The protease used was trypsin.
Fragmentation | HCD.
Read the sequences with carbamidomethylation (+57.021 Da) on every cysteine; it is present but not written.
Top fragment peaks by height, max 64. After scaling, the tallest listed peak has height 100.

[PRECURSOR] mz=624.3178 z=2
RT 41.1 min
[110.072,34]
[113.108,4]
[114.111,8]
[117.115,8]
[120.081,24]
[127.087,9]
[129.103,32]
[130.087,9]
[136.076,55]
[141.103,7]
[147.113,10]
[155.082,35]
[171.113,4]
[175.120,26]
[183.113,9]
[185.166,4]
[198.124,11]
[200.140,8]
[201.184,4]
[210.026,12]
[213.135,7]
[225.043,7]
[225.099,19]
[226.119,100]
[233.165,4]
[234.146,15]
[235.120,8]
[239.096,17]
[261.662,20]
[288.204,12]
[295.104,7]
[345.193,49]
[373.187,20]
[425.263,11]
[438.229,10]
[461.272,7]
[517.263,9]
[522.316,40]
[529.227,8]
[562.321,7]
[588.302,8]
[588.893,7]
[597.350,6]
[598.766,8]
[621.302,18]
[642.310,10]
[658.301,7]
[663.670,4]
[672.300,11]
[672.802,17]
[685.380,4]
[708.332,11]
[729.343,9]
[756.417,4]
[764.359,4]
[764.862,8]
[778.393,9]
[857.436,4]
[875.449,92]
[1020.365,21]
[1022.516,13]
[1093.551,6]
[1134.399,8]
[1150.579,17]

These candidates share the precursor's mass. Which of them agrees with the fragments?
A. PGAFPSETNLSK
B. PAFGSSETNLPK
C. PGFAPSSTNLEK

Choice A (PGAFPSETNLSK). Ion matches (b and y): 13 for A, 5 for B and 8 for C.

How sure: 0.99
Fragment ions: 147.113 is y1, 234.146 is y2, 461.272 is y4, 562.321 is y5, 778.393 is y7, 875.449 is y8, 438.229 is y8^2+, 1022.516 is y9, 1093.551 is y10, 1150.579 is y11, 155.082 is b2, 226.119 is b3, 373.187 is b4, 129.103 is y1-18, 130.087 is y1-17, 857.436 is y8-18, 127.087 is a2, 198.124 is a3, 345.193 is a4, 529.227 is int PSETN, 642.310 is int PSETNL, 120.081 is immonium F